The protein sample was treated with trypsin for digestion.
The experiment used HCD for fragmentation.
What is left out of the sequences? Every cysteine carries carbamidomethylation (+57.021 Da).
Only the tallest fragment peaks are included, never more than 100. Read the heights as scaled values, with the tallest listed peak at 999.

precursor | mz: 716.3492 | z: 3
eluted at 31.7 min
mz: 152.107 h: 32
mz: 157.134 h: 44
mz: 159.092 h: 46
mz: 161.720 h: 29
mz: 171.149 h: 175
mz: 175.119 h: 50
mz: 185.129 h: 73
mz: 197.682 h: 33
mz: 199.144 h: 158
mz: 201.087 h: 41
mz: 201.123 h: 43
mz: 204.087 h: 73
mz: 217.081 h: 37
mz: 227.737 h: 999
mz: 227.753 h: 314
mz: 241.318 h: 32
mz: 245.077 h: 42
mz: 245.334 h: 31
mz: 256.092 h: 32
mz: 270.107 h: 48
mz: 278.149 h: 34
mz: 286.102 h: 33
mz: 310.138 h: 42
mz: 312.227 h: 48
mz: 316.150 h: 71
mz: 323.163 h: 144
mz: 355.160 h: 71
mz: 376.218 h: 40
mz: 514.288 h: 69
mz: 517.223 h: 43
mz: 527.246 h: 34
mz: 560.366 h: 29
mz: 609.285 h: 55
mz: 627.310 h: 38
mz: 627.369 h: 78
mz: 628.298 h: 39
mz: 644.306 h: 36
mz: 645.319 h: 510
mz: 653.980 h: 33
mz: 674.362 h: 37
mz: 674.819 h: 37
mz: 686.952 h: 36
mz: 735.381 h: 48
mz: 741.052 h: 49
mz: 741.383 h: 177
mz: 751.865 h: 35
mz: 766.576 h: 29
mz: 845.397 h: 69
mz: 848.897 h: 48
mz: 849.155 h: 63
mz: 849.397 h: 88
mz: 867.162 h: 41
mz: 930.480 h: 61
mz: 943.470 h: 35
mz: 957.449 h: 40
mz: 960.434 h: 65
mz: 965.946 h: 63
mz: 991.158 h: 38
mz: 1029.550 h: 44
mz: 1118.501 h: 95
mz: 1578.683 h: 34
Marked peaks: 645.32 -> y6, 171.15 -> a2, 199.14 -> b2, 323.16 -> y6^2, 1118.50 -> y11, 627.37 -> b6, 355.16 -> EAPG internal, 316.15 -> ISD internal, 514.29 -> b5, 845.40 -> y8, 960.43 -> y9, 965.95 -> y19-H2O^2, 930.48 -> b9, 609.29 -> y12^2, 270.11 -> PGD internal, 312.23 -> b3, 1029.55 -> b10, 376.22 -> y3, 628.30 -> y6-NH3, 627.31 -> y6-H2O
Top candidate: VVISDISSEVGTDEAPGDTQK
Probability correct: 99%
Next best: none
Modified residues: none
Calculated monoisotopic mass: 2146.0277 Da
Precursor mass error: -0.9 ppm
Matched intensity: 39%
Bonds covered: 10 of 20
Neutral mass: 2146.026 Da
Order taken from the database: S4-D5, S7-E9, G11-T12, E14-A15, P16-D18, T19-K21